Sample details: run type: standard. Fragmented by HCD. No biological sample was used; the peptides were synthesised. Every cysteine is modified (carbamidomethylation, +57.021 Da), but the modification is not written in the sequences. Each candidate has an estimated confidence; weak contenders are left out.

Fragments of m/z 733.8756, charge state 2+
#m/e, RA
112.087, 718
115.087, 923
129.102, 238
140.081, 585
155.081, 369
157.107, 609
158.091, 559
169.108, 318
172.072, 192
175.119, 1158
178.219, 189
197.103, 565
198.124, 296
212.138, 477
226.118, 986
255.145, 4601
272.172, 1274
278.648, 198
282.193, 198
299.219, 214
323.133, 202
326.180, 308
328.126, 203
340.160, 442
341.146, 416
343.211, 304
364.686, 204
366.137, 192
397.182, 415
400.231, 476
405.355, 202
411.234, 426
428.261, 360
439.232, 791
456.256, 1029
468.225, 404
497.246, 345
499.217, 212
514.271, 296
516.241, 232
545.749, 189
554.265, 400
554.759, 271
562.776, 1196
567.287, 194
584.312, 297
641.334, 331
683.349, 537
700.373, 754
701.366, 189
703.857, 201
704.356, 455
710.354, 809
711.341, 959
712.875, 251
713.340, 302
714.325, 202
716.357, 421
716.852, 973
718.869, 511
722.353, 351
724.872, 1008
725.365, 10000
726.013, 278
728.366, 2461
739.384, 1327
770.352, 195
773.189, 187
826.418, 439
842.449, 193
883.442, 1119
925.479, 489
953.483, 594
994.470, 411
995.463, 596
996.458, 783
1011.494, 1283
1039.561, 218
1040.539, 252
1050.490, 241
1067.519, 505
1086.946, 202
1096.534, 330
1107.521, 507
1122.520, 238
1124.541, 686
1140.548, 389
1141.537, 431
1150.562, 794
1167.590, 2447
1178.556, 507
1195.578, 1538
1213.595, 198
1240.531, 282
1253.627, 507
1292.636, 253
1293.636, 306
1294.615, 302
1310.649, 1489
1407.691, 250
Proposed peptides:
* RGLEQGSPQNGAPR 0.99
Calculated monoisotopic mass: 1465.7386 Da | Precursor error: -1.3 ppm | Share of listed intensity explained: 76% | Cleavages seen: 12 of 13
Identified fragments:
ion	m/z
y(1)+	175.12
y(2)+	272.17
y(3)+	343.21
y(4)+	400.23
y(5)+	514.27
y(7)+	739.38
y(8)+	826.42
y(9)+	883.44
y(10)+	1011.49
y(11)+	1140.55
y(12)+	1253.63
y(13)+	1310.65
b(4)+	456.26
b(5)+	584.31
b(6)+	641.33
b(7)+	728.37
b(7)++	364.69
b(9)+	953.48
b(10)+	1067.52
b(11)+	1124.54
b(11)++	562.78
b(12)+	1195.58
b(13)+	1292.64
y(1)-H2O+	157.11
y(1)-NH3+	158.09
y(2)-NH3+	255.15
y(3)-NH3+	326.18
y(5)-NH3+	497.25
y(7)-NH3+	722.35
y(10)-NH3+	994.47
y(11)-H2O+	1122.52
y(13)-NH3+	1293.64
b(2)-NH3+	197.10
b(4)-NH3+	439.23
b(5)-NH3+	567.29
b(7)-H2O+	710.35
b(7)-NH3+	711.34
b(10)-NH3+	1050.49
b(11)-NH3+	1107.52
b(11)-NH3++	554.27
b(12)-NH3+	1178.56
a(3)+	299.22
a(4)+	428.26
a(7)+	700.37
a(9)+	925.48
a(12)+	1167.59
precursor-H2O++	724.87
precursor-NH3++	725.37
int. NG	172.07
int. PQ-CO	198.12
int. PQ	226.12
int. PQN	340.16
int. PQNG	397.18
R-NH3 immonium	112.09